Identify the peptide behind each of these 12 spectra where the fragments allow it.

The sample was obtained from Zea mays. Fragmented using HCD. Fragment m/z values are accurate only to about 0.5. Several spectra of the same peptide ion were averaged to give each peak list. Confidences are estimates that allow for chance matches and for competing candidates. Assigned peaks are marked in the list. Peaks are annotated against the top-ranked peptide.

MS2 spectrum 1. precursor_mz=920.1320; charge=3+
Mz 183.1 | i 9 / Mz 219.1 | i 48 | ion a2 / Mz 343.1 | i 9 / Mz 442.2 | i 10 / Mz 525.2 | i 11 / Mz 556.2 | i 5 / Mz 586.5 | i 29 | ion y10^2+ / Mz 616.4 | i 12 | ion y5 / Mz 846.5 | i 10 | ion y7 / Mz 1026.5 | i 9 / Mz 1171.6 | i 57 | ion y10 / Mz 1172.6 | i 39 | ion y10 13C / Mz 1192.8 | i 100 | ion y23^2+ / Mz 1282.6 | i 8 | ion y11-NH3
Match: M(ox)VQPSSGITSLGGDLQPLDDDKELVK
Certainty: 60%

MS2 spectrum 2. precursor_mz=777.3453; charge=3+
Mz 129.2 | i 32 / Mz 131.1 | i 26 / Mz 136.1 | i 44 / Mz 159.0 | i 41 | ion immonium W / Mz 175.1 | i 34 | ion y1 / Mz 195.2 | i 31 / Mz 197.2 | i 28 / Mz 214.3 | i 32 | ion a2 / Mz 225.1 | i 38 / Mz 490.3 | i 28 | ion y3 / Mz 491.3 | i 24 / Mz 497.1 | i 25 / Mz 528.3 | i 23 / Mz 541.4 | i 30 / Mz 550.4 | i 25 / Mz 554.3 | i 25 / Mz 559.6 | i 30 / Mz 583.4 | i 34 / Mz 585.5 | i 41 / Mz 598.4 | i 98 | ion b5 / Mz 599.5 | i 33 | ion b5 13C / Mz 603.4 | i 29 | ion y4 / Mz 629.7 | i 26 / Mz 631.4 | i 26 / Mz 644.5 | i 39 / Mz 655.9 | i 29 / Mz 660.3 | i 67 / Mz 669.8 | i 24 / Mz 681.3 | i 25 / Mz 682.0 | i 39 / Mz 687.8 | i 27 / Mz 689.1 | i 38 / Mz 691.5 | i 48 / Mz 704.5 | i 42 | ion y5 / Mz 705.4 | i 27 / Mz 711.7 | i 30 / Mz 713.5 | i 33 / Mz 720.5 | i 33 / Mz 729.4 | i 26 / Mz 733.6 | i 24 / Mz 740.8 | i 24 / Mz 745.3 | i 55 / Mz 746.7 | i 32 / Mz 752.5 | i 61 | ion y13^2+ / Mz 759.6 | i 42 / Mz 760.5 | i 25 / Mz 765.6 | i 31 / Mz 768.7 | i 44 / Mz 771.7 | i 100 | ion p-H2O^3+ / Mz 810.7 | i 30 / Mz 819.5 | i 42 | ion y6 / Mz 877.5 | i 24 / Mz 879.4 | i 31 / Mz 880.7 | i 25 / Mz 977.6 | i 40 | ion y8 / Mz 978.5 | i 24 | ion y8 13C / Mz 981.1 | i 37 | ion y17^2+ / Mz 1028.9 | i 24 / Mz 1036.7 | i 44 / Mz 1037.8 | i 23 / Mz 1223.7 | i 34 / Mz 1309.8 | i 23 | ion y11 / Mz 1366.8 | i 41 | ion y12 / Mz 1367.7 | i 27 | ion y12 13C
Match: QLQNNTQHGC(cam)GDSADTIWER
Certainty: 99%
Modifications: carbamidomethylation on C10

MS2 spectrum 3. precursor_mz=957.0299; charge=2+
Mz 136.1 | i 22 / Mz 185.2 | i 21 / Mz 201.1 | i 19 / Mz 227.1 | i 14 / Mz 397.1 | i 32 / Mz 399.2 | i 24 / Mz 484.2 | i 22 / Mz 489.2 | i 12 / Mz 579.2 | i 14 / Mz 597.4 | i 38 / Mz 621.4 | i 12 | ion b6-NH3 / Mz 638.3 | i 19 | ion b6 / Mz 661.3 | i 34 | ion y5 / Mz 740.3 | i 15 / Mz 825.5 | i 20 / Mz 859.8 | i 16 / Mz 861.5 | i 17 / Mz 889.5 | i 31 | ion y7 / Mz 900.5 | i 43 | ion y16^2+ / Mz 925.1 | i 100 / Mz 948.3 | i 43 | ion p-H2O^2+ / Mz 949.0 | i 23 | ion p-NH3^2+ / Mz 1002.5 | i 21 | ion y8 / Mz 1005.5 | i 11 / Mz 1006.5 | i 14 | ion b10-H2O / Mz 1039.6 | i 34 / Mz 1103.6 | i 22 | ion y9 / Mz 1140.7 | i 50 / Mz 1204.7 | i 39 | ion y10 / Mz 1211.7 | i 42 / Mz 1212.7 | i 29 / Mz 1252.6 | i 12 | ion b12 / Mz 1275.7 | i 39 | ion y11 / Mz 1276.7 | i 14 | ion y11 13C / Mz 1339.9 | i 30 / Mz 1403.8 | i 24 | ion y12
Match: LPNGQQATTLLDLM(ox)IIR
Certainty: 99%
Modifications: oxidation on M14

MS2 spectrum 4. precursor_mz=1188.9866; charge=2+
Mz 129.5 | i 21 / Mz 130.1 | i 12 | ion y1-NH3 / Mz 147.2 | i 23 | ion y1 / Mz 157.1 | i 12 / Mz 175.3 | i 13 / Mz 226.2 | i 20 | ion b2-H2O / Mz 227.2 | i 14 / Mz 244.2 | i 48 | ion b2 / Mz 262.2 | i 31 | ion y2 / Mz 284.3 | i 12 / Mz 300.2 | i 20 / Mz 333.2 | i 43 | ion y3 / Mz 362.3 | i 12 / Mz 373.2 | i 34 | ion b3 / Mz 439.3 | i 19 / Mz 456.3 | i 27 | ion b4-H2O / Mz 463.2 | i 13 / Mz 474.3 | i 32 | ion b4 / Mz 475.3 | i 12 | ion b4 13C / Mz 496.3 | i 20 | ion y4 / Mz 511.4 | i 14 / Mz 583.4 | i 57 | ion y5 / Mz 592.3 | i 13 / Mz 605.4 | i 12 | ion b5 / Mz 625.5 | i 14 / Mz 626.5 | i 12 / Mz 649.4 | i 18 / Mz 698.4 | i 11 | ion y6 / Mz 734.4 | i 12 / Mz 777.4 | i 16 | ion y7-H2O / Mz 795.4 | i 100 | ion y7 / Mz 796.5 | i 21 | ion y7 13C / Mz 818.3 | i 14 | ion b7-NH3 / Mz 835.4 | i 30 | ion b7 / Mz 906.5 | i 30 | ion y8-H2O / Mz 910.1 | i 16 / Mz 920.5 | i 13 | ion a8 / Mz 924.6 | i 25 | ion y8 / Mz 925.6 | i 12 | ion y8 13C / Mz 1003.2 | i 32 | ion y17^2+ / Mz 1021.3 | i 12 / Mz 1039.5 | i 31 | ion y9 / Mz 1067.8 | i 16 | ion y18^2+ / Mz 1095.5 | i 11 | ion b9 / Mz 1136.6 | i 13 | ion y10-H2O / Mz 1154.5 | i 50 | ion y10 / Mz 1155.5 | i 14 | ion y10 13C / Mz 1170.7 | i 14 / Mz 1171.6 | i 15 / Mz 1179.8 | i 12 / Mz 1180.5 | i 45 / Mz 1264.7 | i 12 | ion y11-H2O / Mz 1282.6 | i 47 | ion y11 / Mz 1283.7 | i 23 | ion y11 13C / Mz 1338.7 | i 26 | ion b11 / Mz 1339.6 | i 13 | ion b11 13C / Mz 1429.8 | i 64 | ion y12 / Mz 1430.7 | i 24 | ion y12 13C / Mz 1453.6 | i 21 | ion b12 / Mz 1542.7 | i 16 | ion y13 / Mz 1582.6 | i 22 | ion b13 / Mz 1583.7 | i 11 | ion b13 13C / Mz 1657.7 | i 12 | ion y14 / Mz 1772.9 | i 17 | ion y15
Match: NEETMDDIFKDDEPDSYADK
Certainty: 99%
Modifications: none

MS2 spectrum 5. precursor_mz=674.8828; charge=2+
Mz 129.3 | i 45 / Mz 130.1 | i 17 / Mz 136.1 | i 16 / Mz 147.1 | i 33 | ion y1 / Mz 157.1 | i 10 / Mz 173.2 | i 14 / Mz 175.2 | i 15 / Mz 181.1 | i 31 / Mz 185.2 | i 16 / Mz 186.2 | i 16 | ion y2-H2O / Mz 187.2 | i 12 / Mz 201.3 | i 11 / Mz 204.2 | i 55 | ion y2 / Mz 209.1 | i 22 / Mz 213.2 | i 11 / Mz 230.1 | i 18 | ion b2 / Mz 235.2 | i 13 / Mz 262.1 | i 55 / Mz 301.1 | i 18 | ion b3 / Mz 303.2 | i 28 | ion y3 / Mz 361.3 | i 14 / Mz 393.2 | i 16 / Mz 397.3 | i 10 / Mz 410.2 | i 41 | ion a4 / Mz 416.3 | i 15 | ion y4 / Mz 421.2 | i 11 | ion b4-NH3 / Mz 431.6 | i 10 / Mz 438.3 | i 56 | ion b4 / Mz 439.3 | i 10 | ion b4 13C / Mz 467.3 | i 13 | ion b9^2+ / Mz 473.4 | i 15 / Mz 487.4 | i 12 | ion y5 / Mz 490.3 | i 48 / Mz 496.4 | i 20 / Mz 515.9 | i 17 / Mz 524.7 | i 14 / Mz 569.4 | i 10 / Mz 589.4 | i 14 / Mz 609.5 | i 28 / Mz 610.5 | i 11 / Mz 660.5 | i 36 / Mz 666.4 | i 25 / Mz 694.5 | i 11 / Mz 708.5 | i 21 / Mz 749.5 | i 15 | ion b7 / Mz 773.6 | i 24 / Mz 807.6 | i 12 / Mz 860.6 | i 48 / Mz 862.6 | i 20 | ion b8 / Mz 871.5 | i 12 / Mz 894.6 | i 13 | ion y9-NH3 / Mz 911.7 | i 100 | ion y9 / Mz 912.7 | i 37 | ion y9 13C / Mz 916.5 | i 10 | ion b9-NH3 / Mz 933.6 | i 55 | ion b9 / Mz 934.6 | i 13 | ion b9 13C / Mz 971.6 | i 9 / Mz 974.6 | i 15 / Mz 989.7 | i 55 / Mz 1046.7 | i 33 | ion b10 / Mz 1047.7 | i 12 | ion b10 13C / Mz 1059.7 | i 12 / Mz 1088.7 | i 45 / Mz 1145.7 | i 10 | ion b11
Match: NDAHPTLLALVGK
Certainty: 99%
Modifications: none

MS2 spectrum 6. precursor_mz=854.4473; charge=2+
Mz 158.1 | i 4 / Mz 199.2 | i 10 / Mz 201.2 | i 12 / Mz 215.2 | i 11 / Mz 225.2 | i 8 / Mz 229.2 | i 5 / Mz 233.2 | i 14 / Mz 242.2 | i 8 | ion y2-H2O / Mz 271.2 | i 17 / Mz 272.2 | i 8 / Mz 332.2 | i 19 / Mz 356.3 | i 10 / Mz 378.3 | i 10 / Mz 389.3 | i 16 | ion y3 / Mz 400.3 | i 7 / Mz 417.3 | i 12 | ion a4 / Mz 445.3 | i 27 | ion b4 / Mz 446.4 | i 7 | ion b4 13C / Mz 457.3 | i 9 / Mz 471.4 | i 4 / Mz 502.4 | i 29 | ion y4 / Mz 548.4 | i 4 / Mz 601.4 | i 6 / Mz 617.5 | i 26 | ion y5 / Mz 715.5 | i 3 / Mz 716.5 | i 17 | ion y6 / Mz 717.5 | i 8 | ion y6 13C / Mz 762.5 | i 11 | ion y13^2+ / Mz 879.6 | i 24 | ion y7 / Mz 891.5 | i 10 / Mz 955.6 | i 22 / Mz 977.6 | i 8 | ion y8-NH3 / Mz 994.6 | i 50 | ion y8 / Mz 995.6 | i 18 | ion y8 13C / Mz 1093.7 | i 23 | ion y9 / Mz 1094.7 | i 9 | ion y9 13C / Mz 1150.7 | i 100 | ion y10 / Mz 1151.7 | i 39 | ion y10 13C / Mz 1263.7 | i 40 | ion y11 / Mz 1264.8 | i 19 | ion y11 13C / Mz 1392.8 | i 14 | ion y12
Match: LAMELGVDYVDIELK
Certainty: 99%
Modifications: none

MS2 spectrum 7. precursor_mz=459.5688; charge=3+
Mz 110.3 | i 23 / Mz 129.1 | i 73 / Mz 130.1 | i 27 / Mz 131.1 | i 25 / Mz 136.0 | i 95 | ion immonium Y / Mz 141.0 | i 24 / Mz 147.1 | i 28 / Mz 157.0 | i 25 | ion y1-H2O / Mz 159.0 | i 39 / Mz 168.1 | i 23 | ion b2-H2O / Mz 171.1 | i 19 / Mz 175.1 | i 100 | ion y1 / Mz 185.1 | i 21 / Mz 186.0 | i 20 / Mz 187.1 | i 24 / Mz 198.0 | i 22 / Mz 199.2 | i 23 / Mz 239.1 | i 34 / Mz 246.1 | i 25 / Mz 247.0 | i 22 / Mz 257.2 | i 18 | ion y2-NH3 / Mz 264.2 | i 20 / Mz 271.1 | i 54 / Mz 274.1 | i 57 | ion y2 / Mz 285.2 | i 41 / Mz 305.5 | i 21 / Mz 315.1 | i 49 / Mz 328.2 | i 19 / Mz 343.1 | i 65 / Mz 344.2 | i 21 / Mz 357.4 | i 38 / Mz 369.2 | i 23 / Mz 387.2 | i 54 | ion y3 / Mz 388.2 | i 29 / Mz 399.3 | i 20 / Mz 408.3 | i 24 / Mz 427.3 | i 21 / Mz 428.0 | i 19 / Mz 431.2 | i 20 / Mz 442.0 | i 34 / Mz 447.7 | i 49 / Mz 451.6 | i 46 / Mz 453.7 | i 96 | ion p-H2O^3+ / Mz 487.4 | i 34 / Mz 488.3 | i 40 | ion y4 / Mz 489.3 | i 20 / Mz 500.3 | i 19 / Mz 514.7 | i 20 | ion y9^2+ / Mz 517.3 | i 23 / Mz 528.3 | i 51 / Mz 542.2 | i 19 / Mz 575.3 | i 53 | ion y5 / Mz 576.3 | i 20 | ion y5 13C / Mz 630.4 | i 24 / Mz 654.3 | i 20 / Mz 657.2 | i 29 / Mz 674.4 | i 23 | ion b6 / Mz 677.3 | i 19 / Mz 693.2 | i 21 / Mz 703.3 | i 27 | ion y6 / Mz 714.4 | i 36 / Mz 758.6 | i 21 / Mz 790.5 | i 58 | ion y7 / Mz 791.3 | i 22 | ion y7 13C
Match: QGYTHSQSTIVR
Certainty: 99%
Modifications: none

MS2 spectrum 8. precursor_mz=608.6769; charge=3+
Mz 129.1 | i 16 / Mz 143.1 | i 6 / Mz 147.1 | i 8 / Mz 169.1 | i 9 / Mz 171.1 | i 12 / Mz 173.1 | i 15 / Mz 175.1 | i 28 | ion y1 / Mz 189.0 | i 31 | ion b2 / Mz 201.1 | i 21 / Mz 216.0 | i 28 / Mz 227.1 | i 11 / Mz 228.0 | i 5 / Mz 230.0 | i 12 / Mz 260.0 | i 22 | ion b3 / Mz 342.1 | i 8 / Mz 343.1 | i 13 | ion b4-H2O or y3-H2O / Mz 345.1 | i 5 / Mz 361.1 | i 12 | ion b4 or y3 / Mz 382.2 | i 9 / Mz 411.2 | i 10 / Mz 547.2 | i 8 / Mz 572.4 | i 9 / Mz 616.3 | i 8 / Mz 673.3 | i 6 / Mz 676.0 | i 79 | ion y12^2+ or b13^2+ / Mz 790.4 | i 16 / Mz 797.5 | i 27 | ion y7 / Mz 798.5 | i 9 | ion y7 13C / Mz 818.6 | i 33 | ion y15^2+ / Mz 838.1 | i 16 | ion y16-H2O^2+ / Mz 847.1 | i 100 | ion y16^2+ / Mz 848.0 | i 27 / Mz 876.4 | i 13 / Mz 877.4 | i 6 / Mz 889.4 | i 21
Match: MGATLGDPQRPLLLSVR
Certainty: 90%
Modifications: none
Source protein: Pyruvate, phosphate dikinase 1, chloroplastic (PPDK1, P11155)
Location: 152-168

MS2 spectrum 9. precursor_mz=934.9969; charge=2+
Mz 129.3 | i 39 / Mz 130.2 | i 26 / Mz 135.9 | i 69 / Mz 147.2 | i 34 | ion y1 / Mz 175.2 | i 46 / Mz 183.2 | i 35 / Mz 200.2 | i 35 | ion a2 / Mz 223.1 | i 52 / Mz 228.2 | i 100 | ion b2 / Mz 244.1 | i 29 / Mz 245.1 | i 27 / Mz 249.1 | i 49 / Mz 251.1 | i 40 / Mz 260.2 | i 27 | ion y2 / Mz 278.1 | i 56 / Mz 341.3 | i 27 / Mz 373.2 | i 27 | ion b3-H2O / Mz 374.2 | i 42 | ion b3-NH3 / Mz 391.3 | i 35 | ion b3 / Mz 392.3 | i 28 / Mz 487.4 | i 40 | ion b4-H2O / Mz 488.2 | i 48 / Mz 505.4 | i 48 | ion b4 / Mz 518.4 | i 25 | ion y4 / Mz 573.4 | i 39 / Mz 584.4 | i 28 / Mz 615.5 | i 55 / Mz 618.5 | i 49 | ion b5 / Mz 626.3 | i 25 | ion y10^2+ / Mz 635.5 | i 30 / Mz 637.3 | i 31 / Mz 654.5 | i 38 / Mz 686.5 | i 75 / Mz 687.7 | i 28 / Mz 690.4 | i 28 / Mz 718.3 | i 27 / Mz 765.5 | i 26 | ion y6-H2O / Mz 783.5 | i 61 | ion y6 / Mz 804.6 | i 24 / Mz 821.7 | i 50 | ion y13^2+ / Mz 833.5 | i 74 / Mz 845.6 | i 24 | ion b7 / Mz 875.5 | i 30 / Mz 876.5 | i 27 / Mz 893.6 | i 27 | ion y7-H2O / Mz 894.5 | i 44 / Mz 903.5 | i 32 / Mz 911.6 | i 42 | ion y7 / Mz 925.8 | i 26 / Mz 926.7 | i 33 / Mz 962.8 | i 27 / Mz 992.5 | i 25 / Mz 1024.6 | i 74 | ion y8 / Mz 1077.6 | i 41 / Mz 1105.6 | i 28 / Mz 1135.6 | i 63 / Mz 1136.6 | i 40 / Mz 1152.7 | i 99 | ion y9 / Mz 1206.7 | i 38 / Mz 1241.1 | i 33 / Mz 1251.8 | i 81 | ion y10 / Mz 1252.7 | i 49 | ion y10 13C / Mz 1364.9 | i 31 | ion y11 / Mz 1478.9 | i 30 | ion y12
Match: LNYNLVQLQHQEELK
Certainty: 99%
Modifications: none
Source protein: Alpha-terpineol synthase, chloroplastic (TPS26, A0A1D6LTV0)
Location: 306-320

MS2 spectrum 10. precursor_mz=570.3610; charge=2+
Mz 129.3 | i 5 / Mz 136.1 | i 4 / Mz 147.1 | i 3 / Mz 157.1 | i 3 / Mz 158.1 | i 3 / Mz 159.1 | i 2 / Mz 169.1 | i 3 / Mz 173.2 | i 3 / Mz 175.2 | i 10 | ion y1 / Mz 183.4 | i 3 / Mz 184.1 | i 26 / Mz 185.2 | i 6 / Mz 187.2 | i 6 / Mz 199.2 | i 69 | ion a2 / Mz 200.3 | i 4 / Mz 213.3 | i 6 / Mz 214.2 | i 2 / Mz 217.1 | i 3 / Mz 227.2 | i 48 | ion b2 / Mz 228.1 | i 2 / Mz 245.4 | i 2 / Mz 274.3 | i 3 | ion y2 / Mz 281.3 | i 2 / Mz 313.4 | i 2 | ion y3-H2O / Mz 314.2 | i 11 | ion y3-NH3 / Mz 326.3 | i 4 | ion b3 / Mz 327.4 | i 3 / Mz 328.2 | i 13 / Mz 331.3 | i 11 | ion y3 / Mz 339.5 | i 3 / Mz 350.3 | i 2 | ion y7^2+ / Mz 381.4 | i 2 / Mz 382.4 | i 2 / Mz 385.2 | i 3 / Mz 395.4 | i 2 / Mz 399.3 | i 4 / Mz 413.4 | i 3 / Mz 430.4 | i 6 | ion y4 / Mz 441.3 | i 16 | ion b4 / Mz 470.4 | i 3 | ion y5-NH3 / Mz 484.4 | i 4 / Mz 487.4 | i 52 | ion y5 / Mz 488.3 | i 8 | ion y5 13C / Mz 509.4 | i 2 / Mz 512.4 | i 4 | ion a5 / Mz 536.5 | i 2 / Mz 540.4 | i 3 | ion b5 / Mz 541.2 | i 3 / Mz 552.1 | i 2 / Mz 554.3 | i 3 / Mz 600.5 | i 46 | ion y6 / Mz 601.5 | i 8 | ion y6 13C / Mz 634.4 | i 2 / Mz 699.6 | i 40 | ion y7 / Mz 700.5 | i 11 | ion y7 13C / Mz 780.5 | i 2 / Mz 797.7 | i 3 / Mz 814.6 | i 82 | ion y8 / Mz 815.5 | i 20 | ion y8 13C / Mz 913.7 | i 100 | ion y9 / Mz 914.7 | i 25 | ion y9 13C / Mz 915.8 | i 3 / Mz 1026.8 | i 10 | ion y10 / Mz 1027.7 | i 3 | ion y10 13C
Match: LLVDVLGVGVR
Certainty: 99%
Modifications: none

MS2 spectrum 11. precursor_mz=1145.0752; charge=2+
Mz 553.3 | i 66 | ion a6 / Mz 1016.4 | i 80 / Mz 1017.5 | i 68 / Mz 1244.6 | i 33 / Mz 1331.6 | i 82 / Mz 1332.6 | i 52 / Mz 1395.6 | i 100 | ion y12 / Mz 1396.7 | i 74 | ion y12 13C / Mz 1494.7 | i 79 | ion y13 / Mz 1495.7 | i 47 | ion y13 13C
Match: LPLTGVDVVSLDWTVDM(ox)AEGR
Certainty: 50%
Competing matches: LPLTGVDVVSLDW(ox)TVDMAEGR [10%]

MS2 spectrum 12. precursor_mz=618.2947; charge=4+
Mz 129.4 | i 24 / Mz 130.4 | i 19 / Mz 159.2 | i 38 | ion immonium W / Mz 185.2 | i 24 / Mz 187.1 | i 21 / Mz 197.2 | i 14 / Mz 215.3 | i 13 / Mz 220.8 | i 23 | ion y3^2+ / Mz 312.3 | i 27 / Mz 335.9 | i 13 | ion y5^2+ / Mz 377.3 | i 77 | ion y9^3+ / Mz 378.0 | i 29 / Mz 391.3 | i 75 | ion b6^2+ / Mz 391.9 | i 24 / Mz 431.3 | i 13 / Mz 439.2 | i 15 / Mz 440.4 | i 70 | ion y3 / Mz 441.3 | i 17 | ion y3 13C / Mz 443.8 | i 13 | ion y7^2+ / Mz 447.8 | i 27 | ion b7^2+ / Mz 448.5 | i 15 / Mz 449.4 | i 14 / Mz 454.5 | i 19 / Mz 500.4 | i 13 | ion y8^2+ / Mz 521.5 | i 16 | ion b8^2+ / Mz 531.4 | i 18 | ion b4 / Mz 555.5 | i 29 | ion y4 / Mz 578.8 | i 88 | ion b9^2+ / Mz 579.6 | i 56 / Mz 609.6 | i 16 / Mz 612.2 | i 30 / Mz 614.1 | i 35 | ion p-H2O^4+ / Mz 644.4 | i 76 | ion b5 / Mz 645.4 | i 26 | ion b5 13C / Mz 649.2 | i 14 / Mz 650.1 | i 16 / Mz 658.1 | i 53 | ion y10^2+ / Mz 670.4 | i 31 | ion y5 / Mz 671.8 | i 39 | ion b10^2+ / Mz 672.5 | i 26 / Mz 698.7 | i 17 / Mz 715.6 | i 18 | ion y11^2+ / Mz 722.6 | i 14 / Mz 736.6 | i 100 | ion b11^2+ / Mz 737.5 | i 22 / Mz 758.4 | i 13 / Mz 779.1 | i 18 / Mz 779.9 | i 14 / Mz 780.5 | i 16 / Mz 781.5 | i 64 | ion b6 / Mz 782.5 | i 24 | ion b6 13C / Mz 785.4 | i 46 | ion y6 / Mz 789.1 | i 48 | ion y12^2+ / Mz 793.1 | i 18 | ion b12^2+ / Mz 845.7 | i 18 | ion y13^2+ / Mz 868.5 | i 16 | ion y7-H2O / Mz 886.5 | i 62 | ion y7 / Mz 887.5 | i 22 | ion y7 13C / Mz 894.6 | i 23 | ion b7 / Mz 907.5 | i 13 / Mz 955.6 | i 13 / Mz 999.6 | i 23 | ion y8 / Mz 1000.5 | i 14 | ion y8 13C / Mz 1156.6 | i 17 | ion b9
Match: MRENLHIFDWELTDDDHRK
Certainty: 99%
Modifications: none